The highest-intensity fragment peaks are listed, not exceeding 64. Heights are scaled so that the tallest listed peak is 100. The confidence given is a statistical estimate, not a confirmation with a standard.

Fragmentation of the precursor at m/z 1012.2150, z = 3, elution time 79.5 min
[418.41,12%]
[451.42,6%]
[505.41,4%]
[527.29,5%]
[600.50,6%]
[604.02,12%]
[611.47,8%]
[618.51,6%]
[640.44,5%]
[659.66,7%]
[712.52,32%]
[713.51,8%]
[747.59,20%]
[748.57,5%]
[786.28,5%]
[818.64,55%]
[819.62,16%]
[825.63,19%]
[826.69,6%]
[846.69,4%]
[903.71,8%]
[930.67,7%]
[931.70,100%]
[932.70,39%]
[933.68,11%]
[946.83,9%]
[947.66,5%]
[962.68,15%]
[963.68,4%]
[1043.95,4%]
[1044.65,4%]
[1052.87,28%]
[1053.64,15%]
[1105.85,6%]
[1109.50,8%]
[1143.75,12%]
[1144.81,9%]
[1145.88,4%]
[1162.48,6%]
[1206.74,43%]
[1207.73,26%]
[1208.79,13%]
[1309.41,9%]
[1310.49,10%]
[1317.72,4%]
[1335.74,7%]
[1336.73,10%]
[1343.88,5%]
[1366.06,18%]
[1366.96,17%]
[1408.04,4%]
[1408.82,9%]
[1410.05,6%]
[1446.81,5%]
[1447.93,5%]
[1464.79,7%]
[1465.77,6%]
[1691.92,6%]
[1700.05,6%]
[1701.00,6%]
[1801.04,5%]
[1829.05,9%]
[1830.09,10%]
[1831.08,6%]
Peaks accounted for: 931.70 (b6), 818.64 (b5), 1206.74 (y7), 932.70 (b6 iso1), 712.52 (y3), 1052.87 (y15^2), 1207.73 (y7 iso1), 747.59 (b4), 825.63 (y4), 819.62 (b5 iso1), 962.68 (y5), 418.41 (b1), 1143.75 (b8), 604.02 (y7^2), 1830.09 (b14 iso1), 1309.41 (y20^2), 1829.05 (b14), 946.83 (y13^2), 611.47 (y2), 903.71 (a6), 713.51 (y3 iso1), 1335.74 (y8), 1464.79 (y9), 1700.05 (b13), 600.50 (b3-H2O), 826.69 (y4 iso1), 1465.77 (y9 iso1), 1105.85 (b17^2), 1162.48 (b18^2), 618.51 (b3), 1691.92 (y11), 451.42 (y1), 1701.00 (b13 iso1), 748.57 (b4 iso1), 786.28 (b12^2), 1446.81 (y9-H2O), 1343.88 (b10), 846.69 (y11^2), 1317.72 (y8-H2O), 505.41 (b2)
Proposed sequence: [iTRAQ8plex]-LSLEAIPDTVNLEEPFHITC[Carbamidomethyl]K[iTRAQ8plex]
Estimated confidence: 0.99
Other contenders: none
Molecular formula: C122[13C]14H220N32[15N]2O41S
Error: -2.5 ppm
Share of listed intensity explained: 76%
Protein match: Trafficking protein particle complex subunit 13 (Trappc13, Q5M887)
Residues: 308-328
Measured neutral mass: 3033.623 Da
Order not shown by the fragments: P7-D8, T9-V10, N11-L12, P15-F16

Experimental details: The sample material stems from Rattus rattus. Experimental condition: material: INS-1E insulinoma cells; strain: INS-1E. Protein digestion was performed with trypsin. The mass spectrometer used was LTQ Orbitrap Velos, with CID as the fragmentation method. Fragment masses are of low resolution, good to about 0.5 m/z.